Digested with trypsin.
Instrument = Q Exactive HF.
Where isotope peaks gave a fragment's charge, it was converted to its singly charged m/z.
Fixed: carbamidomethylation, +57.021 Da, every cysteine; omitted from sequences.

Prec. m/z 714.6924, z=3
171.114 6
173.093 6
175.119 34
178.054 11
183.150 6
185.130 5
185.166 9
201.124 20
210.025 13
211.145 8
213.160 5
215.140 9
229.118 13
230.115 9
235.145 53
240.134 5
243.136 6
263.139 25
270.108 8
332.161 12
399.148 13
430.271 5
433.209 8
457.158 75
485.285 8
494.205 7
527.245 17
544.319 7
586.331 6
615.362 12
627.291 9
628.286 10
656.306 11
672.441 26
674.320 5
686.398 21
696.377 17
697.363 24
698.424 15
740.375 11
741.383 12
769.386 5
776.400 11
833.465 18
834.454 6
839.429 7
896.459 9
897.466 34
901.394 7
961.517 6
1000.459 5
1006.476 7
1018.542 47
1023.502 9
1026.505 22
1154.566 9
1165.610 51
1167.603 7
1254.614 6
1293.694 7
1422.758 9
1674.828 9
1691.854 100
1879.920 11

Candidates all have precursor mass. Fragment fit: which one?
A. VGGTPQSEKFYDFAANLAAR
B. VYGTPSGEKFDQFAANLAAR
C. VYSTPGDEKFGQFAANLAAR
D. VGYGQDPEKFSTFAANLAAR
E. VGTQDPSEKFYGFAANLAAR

It is C, VYSTPGDEKFGQFAANLAAR.

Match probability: 0.99
Assigned peaks:
175.119 → y1 +R
430.271 → y4 +LAA
544.319 → y5 +N
615.362 → y6 +A
686.398 → y7 +A
833.465 → y8 +F
961.517 → y9 +Q
1018.542 → y10 +G
1165.610 → y11 +F
1293.694 → y12 +K
1422.758 → y13 +E
769.386 → y14++ +D
1691.854 → y16 +PG
1879.920 → y18 +ST
263.139 → b2 +VY
1674.828 → y16-NH3
332.161 → b3-H2O
433.209 → b4-H2O
235.145 → a2
185.130 → internal LA
270.108 → internal PGD
399.148 → internal PGDE
527.245 → internal PGDEK